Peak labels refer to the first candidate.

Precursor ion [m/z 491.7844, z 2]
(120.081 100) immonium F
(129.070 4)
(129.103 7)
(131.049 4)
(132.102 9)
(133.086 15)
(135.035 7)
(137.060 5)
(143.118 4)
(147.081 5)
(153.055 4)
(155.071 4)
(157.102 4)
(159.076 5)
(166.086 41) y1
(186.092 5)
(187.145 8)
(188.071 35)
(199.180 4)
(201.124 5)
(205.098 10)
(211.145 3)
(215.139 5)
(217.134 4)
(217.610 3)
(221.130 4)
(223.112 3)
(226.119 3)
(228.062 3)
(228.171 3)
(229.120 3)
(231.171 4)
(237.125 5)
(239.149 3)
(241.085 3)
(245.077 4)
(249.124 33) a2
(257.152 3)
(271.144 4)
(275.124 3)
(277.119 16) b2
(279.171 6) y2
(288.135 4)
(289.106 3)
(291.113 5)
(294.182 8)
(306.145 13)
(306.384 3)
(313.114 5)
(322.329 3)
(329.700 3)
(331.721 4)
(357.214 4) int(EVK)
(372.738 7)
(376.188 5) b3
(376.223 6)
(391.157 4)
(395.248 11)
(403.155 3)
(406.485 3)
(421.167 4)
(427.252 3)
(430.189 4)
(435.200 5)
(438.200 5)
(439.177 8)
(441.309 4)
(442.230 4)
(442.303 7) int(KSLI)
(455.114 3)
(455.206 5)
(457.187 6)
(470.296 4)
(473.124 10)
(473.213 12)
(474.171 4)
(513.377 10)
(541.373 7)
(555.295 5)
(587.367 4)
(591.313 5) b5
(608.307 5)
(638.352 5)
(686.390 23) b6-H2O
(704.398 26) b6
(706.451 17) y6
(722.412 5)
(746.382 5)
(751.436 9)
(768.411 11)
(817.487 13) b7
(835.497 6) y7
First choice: FEVKSLIF
Estimated probability: 0.99
Mods: none
Cleavages seen: 6 of 7
Protein: Pre-mRNA-processing factor 19 (PRPF19, Q9UMS4)
Protein positions: 436-443

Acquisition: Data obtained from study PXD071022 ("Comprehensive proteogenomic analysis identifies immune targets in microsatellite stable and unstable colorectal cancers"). Organism(s): Homo sapiens. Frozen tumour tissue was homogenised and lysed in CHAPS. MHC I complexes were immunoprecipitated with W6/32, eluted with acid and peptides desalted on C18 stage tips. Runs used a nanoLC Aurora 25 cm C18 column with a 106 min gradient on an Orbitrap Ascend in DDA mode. Sample conditions: material: primary tumor tissue (large intestine); clinical group: colorectal adenocarcinoma; extract: HLA class I peptides (W6/32 immunoprecipitation). Data were acquired on peptides that had not been treated with a protease. Measurements were performed with Orbitrap Ascend as the instrument.